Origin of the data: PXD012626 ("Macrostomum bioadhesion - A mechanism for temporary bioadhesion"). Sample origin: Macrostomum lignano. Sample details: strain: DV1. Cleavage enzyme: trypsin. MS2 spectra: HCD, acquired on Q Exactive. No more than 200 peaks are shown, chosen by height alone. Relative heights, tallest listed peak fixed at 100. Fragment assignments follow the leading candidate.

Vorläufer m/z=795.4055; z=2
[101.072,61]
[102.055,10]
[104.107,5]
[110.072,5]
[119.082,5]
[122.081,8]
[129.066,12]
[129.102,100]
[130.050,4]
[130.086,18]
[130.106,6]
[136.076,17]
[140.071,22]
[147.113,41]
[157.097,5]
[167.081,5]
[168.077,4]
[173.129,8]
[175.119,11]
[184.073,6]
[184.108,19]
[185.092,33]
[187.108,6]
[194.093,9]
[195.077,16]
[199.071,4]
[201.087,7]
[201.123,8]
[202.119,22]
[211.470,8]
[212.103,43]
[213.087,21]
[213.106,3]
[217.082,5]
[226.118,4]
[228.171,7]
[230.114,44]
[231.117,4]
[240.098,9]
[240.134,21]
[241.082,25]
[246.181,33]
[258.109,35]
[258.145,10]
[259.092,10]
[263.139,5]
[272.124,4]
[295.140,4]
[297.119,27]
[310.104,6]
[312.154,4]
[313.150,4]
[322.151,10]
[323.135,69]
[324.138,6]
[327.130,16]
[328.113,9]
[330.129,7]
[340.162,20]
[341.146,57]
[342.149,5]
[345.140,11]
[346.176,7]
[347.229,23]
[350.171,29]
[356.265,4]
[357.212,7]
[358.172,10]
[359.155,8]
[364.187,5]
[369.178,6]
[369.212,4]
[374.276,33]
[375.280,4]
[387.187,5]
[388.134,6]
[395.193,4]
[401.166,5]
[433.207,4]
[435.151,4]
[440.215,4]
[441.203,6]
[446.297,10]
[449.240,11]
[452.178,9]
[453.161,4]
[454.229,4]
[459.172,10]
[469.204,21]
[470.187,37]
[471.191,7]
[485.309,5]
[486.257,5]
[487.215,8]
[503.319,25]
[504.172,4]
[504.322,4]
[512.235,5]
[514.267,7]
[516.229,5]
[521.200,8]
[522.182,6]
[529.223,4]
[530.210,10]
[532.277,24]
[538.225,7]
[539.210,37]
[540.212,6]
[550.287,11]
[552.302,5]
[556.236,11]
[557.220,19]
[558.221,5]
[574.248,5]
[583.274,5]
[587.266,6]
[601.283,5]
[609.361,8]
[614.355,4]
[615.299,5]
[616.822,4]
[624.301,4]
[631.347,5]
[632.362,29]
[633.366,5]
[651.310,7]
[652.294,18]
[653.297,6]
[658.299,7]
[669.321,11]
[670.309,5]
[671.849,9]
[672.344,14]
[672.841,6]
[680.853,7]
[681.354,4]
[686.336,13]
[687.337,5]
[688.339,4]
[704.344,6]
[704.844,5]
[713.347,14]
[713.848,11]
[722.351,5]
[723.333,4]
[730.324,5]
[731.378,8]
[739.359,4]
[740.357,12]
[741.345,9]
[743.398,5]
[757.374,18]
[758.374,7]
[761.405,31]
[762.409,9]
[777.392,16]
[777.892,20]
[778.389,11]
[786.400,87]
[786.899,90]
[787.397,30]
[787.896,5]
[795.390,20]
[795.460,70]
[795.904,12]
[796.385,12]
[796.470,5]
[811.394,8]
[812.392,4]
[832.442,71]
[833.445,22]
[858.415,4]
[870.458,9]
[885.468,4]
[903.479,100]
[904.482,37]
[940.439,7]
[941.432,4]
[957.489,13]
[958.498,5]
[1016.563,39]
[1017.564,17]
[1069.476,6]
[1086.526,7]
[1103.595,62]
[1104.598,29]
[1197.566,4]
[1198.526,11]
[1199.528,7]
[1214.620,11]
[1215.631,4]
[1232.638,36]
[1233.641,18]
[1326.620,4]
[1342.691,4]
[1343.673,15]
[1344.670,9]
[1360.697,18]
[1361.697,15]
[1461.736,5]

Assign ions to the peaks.
147.113 -> y(1); 246.181 -> y(2); 374.276 -> y(3); 503.319 -> y(4); 632.362 -> y(5); 761.405 -> y(6); 832.442 -> y(7); 903.479 -> y(8); 1016.563 -> y(9); 1103.595 -> y(10); 552.302 -> y(10)^2; 1232.638 -> y(11); 616.822 -> y(11)^2; 1360.697 -> y(12); 680.853 -> y(12)^2; 1461.736 -> y(13); 731.378 -> y(13)^2; 230.114 -> b(2); 358.172 -> b(3); 487.215 -> b(4); 574.248 -> b(5); 722.351 -> b(13)^2; 129.102 -> y(1)-18; 130.086 -> y(1)-17; 228.171 -> y(2)-18; 356.265 -> y(3)-18; 485.309 -> y(4)-18; 614.355 -> y(5)-18; 743.398 -> y(6)-18; 885.468 -> y(8)-18; 1214.620 -> y(11)-18; 1342.691 -> y(12)-18; 1343.673 -> y(12)-17; 671.849 -> y(12)-18^2; 672.344 -> y(12)-17^2; 212.103 -> b(2)-18; 213.087 -> b(2)-17; 340.162 -> b(3)-18; 341.146 -> b(3)-17; 469.204 -> b(4)-18; 470.187 -> b(4)-17; 556.236 -> b(5)-18; 557.220 -> b(5)-17; 669.321 -> b(6)-18; 670.309 -> b(6)-17; 740.357 -> b(7)-18; 741.345 -> b(7)-17; 811.394 -> b(8)-18; 940.439 -> b(9)-18; 1069.476 -> b(10)-18; 1198.526 -> b(11)-18; 1326.620 -> b(12)-18; 713.347 -> b(13)-18^2; 101.072 -> a(1); 202.119 -> a(2); 786.400 -> prec-18^2; 173.129 -> int. SL-28; 199.071 -> int. ES-18; 201.087 -> int. AE; 201.123 -> int. SL; 217.082 -> int. ES; 240.098 -> int. QE-18; 240.134 -> int. EK-18; 241.082 -> int. EE-18; 258.109 -> int. QE; 258.145 -> int. EK; 259.092 -> int. EE; 272.124 -> int. AAE; 327.130 -> int. QES-18; 330.129 -> int. AEE; 345.140 -> int. QES; 357.212 -> int. EKV; 359.155 -> int. TQE; 369.178 -> int. EEK-18; 387.187 -> int. EEK; 388.134 -> int. EEE; 401.166 -> int. AAEE; 459.172 -> int. AEEE; 486.257 -> int. EEKV; 516.229 -> int. EEEK; 102.055 -> Imm-E; 130.106 -> y(1)-18 M+1; 213.106 -> b(2)-18 M+1; 231.117 -> b(2) M+1; 342.149 -> b(3)-17 M+1; 375.280 -> y(3) M+1; 471.191 -> b(4)-17 M+1; 504.322 -> y(4) M+1; 558.221 -> b(5)-17 M+1; 633.366 -> y(5) M+1; 672.841 -> y(12)-17^2 M+1; 681.354 -> y(12)^2 M+1; 713.848 -> b(13)-18^2 M+1; 762.409 -> y(6) M+1; 786.899 -> prec-18^2 M+1; 787.397 -> prec-18^2 M+2; 787.896 -> prec-18^2 M+3; 812.392 -> b(8)-18 M+1; 833.445 -> y(7) M+1; 904.482 -> y(8) M+1; 1017.564 -> y(9) M+1; 1104.598 -> y(10) M+1; 1199.528 -> b(11)-18 M+1; 1215.631 -> y(11)-18 M+1; 1233.641 -> y(11) M+1; 1344.670 -> y(12)-17 M+1; 1361.697 -> y(12) M+1

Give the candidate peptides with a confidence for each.
* QTQESLAAEEEKVK, probability 99%

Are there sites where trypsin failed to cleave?
Total missed: 1 (after K12).

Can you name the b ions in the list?
b2, b3, b4, b5 and b13.

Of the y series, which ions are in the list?
y1, y2, y3, y4, y5, y6, y7, y8, y9, y10, y11, y12 and y13.

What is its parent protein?
Paramyosin (A0A1I8JI03), residues 1031 to 1044; it is shared, with other genes numbering 3.